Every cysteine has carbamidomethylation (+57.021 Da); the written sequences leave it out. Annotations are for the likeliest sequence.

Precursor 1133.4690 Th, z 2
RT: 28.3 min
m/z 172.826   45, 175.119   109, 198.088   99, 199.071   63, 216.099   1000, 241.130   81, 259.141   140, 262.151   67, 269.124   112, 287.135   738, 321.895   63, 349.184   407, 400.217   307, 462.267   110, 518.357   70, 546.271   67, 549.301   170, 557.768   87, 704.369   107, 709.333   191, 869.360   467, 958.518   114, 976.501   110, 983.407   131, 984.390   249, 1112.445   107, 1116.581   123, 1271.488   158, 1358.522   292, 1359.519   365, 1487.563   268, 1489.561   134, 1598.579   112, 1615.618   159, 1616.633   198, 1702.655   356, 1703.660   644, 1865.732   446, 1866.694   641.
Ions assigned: 175.119 y1, 262.151 y2, 349.184 y3, 462.267 y4, 549.301 y5, 709.333 y6, 869.360 y7, 983.407 y8, 1271.488 y10, 1358.522 y11, 1487.563 y12, 1615.618 y13, 1702.655 y14, 1865.732 y15, 216.099 b2, 287.135 b3, 400.217 b4, 1598.579 y13-NH3, 198.088 b2-H2O, 199.071 b2-NH3, 269.124 b3-H2O, 259.141 a3, 1359.519 y11 iso1, 1616.633 y13 iso1, 1703.660 y14 iso1
Peptide call: NTAIYSQESCQNCCSISSR selected as M+1, probability 85%; else something else, probability 15%
Modifications: only the fixed ones
Calculated mass: 2263.9256 Da
Explained intensity: 78%
Bonds covered: 16 of 18

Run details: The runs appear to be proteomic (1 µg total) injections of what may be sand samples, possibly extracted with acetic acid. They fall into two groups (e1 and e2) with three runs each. Proteolysis was carried out with trypsin. The fragments were produced by HCD.